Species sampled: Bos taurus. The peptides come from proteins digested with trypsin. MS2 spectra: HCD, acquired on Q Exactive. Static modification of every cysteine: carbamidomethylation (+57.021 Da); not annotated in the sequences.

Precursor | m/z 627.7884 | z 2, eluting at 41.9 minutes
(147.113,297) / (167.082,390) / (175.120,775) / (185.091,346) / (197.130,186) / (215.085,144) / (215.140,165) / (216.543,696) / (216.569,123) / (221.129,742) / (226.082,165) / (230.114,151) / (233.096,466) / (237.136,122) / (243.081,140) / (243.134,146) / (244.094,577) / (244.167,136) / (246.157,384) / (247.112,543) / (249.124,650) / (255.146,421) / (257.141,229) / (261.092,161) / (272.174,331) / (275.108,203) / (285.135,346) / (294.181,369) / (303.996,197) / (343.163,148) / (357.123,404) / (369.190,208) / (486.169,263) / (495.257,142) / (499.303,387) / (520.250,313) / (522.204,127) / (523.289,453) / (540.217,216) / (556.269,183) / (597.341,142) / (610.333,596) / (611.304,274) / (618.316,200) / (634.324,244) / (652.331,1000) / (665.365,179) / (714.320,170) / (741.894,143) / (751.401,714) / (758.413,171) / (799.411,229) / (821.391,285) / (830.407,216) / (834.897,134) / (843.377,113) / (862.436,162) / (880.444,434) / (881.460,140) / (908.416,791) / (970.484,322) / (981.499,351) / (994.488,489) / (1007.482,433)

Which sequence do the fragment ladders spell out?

The neutral mass of the precursor (m/z 627.7884, 2+) is 1253.562 Da.

From the C-terminus, the y series, with water plus one proton (19.018) as its origin:
y1 147.113: +128.095 = K
y2 294.181: +147.068 = F
y4 523.289: +229.108 = a gap (could be Q + T, in either order)
y5 652.331: +129.042 = E
y6 751.401: +99.070 = V
y7 880.444: +129.043 = E
y8 994.488: +114.044 = N
From the final y ion to the full peptide (MH+): 260.08 = a gap (could be E + M, in either order)

Reading, N- to C-terminus: [gap 260.08]NEVE[gap 229.108]FK (unresolved stretches are given as masses).

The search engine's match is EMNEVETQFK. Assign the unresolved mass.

260.08 Da is EM, whose residues add up to 260.083.
229.108 Da is TQ, whose residues add up to 229.106.
Peptide mass: 1253.560 Da (calculated).

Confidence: almost certain, 99%
Interpreted peaks:
ion	m/z
y1	147.113
a2	233.096
b2-H2O	243.081
b2	261.092
y2	294.181
internal-NEV	343.163
b3-H2O	357.123
b4-H2O	486.169
y4	523.289
y5-H2O	634.324
y5	652.331
y6	751.401
y7-H2O	862.436
y7	880.444
y8	994.488